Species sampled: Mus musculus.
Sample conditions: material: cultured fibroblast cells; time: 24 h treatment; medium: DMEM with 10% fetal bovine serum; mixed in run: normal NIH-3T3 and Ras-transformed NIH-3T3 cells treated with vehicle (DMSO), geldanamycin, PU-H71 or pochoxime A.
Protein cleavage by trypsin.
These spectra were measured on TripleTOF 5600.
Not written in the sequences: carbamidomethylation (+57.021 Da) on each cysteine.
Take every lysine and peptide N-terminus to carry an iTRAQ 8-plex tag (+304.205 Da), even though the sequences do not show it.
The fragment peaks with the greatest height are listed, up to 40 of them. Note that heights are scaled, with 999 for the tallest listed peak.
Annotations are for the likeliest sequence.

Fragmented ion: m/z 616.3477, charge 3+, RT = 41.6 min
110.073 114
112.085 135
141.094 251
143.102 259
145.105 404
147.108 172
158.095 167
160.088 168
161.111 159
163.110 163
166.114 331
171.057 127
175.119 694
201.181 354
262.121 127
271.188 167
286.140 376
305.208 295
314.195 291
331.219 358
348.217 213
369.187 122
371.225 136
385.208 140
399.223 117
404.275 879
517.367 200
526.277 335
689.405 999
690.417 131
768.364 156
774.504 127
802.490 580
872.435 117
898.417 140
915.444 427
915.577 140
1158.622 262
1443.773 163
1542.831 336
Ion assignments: 112.09 is imm. R-NH3, 158.10 is y1-NH3, 166.11 is y2^2+, 175.12 is y1, 286.14 is int(LGD), 314.20 is y2-NH3, 331.22 is y2, 369.19 is int(PDR), 399.22 is int(LGDL), 404.28 is b1, 517.37 is b2, 526.28 is y4-NH3, 689.41 is b4, 768.36 is y6-NH3, 774.50 is a5, 802.49 is b5, 915.44 is y7-NH3, 915.58 is b6, 1158.62 is y9, 1443.77 is y12
Plausible peptides:
#1 VLGDLIFNQPDRR [99%]
Modified residues: only the fixed ones | Chemical formula: C75[13C]7H135N24[15N]O23 | Theoretical neutral mass: 1846.0368 Da | Precursor error: -8.4 ppm | Explained intensity: 63% | Bonds covered: 7 of 12 | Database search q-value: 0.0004 | Taxon: Mus musculus